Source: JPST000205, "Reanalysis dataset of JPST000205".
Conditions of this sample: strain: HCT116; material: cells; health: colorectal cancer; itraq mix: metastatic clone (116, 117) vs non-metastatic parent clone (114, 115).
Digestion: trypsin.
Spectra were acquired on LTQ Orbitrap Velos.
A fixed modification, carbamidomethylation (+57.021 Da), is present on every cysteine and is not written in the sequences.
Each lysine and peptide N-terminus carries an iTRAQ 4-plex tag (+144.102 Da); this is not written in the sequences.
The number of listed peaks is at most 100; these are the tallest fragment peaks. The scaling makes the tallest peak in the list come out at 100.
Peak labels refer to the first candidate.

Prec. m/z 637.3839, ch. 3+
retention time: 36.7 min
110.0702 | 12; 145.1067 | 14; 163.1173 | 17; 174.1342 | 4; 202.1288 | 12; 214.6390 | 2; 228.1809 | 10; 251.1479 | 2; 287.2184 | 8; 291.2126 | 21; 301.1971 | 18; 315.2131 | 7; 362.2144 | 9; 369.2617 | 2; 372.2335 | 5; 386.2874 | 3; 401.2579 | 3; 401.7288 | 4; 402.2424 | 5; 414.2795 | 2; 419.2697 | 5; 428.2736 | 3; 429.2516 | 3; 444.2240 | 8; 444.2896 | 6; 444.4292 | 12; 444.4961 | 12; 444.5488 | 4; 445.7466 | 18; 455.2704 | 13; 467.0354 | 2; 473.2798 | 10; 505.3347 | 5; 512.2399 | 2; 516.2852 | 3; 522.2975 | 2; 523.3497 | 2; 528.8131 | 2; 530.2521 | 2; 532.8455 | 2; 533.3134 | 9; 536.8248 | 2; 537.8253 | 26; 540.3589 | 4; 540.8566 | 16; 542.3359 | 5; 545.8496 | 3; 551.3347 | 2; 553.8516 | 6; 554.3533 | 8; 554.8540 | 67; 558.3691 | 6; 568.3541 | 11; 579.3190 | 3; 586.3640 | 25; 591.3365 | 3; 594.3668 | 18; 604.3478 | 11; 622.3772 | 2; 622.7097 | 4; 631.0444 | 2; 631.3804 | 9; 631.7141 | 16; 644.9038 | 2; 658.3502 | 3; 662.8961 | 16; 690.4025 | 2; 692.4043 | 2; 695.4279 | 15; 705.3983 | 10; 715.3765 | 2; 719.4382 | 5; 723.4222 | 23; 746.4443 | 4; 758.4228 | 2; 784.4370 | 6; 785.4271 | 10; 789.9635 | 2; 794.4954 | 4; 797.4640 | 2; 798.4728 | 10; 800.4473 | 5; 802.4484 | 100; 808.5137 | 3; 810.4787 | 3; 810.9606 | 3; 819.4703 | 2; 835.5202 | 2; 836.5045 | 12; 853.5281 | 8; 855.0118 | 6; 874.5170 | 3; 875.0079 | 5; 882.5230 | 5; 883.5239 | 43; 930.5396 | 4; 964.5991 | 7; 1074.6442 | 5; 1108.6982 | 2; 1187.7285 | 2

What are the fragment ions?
[(110.07, "H immonium"), (145.11, "tag ion"), (174.13, "a1"), (202.13, "b1"), (251.15, "internal-LH"), (287.22, "a2"), (291.21, "y1"), (315.21, "b2"), (362.21, "b6++"), (372.23, "b3"), (386.29, "internal-LK"), (401.26, "y2-H2O"), (401.73, "y6++"), (402.24, "y2-NH3"), (419.27, "y2"), (455.27, "b4-H2O"), (473.28, "b4"), (512.24, "internal-PTANQ"), (516.29, "y3-NH3"), (533.31, "y3"), (537.83, "y7++"), (542.34, "internal-KPTA"), (545.85, "b8-H2O++"), (554.85, "b8++"), (558.37, "a5"), (568.35, "b5-H2O"), (586.36, "b5"), (594.37, "y8++"), (604.35, "y4"), (631.38, "p-H2O+++"), (631.71, "p-NH3+++"), (644.90, "b10-H2O++"), (662.90, "y9++"), (695.43, "a6"), (705.40, "y5"), (719.44, "y10++"), (723.42, "b6"), (746.44, "b12++"), (784.44, "y6-H2O"), (785.43, "y6-NH3"), (789.96, "y12-NH3++"), (798.47, "y12++"), (802.45, "y6"), (808.51, "a7"), (810.48, "b13++"), (836.50, "b7"), (855.01, "y13++"), (1074.64, "y7"), (1108.70, "b8"), (1187.73, "y8")]

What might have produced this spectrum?
GIGTLHLKPTANQK
Certainty: 90%
Other possibilities: none found

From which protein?
Nuclear pore complex protein Nup50 (NUP50, Q9UKX7), residues 377 to 390.